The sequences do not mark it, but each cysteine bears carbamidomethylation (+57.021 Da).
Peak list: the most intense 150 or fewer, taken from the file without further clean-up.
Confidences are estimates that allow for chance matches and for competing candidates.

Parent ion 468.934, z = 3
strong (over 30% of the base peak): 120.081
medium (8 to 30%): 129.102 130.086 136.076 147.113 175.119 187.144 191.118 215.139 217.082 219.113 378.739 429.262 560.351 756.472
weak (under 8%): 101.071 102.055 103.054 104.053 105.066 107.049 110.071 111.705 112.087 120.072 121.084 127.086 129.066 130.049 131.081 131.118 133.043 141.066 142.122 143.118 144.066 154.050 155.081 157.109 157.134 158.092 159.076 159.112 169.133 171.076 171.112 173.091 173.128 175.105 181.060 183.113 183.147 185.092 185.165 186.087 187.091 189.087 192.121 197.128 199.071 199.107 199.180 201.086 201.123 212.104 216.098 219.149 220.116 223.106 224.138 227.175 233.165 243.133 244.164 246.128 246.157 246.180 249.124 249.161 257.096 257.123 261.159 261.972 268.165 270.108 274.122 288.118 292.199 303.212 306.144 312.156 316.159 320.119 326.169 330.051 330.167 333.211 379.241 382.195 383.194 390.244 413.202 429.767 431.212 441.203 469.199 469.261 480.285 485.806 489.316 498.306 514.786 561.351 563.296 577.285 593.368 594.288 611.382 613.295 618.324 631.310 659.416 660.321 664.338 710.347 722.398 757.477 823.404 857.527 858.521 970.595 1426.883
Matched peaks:
m/z 175.119: y1
m/z 303.212: y2
m/z 390.244: y3
m/z 489.316: y4
m/z 560.351: y5
m/z 659.416: y6
m/z 756.472: y7
m/z 378.739: y7 2+
m/z 857.527: y8
m/z 429.262: y8 2+
m/z 970.595: y9
m/z 485.806: y9 2+
m/z 219.113: b2
m/z 306.144: b3
m/z 157.109: y1-H2O
m/z 158.092: y1-NH3
m/z 631.310: b6-H2O
m/z 191.118: a2
m/z 131.081: internal AS-CO
m/z 141.066: internal AS-H2O
m/z 143.118: internal VA-CO
m/z 159.076: internal AS
m/z 169.133: internal PV-CO
m/z 171.112: internal VA
m/z 187.144: internal IT-CO
m/z 189.087: internal SE-CO
m/z 197.128: internal PV
m/z 199.071: internal SE-H2O
m/z 199.107: internal TP
m/z 215.139: internal IT
m/z 217.082: internal SE
m/z 243.133: internal EI
m/z 268.165: internal PVA
m/z 270.108: internal ASE-H2O
m/z 288.118: internal ASE
m/z 312.156: internal SEI-H2O
m/z 330.167: internal SEI
m/z 431.212: internal SEIT
m/z 102.055: imm. E
m/z 112.087: imm. R-NH3
m/z 120.081: imm. F
m/z 121.084: imm. F isotope
m/z 192.121: a2 isotope
m/z 220.116: b2 isotope
m/z 379.241: y7 2+ isotope
m/z 429.767: y8 2+ isotope
m/z 561.351: y5 isotope
m/z 757.477: y7 isotope
Candidate sequences:
1. FASEITPVAVSKR (high, 99%)
Mods: none
Elemental formula: C63H105N17O19
Share of listed intensity explained: 67%
Cleavages seen: 11 of 12
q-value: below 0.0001
Protein match: acetyl-CoA C-acetyltransferase (TRIADDRAFT_60963, B3S9M7)
Residues: 219-231
Order not shown by the fragments: F1-A2

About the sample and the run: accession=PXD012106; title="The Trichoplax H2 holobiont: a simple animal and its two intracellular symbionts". Source species: Trichoplax sp. H2. Recorded for this sample: material: whole animals. The enzyme used for digestion was trypsin. The instrument was Q Exactive, and the fragmentation method was HCD.